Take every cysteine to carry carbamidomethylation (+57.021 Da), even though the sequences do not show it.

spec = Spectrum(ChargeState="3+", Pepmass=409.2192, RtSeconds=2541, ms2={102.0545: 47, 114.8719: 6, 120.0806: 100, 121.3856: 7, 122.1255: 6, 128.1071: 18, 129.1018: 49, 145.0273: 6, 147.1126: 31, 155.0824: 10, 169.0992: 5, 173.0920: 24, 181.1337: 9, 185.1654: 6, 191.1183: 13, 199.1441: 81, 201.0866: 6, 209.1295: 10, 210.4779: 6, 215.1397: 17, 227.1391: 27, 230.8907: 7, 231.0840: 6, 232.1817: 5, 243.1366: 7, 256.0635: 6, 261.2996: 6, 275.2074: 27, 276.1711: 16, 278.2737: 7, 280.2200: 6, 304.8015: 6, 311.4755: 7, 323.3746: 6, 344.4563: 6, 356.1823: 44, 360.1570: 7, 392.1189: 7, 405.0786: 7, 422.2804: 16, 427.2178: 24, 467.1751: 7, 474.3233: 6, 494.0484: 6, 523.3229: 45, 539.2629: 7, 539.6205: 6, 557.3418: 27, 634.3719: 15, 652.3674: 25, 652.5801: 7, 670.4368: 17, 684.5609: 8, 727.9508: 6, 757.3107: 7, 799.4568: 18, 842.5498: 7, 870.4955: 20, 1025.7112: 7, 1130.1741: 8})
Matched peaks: 102.0545 (immonium E); 120.0806 (immonium F); 129.1018 (y1-H2O); 147.1126 (y1); 173.0920 (EA-CO internal); 199.1441 (a2); 201.0866 (EA internal); 209.1295 (b2-H2O); 227.1391 (b2); 275.2074 (y2); 276.1711 (FK internal); 356.1823 (b3); 422.2804 (y3); 427.2178 (b4); 523.3229 (y4); 652.3674 (y5)
Best hit: [Acetyl]-ALEAFETFKK
Certainty: very high, 99%
Modifications: acetylation on the N-terminus
Elemental formula: C58H88N12O17
Theoretical neutral mass: 1224.6390 Da
Precursor mass error: -2.7 ppm
Intensity explained: 60%
Bonds covered: 8 of 9
Stretches of unproven order: A1-L2

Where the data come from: The analysed material came from Homo sapiens. Enzyme used for proteolysis: trypsin. Fragmentation used: HCD.